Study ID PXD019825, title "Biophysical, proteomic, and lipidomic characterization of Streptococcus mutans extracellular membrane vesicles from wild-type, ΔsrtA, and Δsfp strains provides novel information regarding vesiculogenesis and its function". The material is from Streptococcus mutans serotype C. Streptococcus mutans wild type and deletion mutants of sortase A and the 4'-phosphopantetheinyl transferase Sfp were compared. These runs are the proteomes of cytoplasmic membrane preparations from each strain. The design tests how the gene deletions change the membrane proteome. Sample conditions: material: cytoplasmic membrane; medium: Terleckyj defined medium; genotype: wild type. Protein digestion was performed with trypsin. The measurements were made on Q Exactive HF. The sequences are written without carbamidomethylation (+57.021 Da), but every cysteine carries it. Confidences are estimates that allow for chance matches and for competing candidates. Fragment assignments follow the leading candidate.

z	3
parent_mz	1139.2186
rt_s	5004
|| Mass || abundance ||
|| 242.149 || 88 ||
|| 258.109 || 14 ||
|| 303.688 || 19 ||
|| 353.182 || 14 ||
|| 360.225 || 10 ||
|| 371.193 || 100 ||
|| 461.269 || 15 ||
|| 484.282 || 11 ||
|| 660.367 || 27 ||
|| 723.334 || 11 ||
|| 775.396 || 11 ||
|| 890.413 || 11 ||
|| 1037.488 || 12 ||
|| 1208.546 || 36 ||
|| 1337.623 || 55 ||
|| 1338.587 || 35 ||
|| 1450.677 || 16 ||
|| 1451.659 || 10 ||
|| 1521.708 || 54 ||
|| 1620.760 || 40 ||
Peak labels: 371.193: b3, 242.149: b2, 1337.623: y12, 1521.708: y14, 1620.760: y15, 1208.546: y11, 660.367: y6, 1450.677: y13, 461.269: y4, 353.182: b3-H2O, 258.109: internal QE, 1037.488: y9, 775.396: y7, 890.413: y8, 484.282: b4, 360.225: y3
Best candidate: IQELQMTTQVGDNTHVVAIEGNFDDAQTNVK - 90%
Modifications: none | Calculated monoisotopic mass: 3414.6362 Da | Precursor mass error: -0.6 ppm | Intensity explained: 87% | Protein: Threonine synthase (IGS65_007990, A0AAX1K1Z2) | Position in protein: 174-204 | Species: Streptococcus mutans | Neutral mass: 3414.634 Da | Order not fixed by the main ion series: I1-Q2, Q5-V16, G21-N22, A26-Q27, N29-K31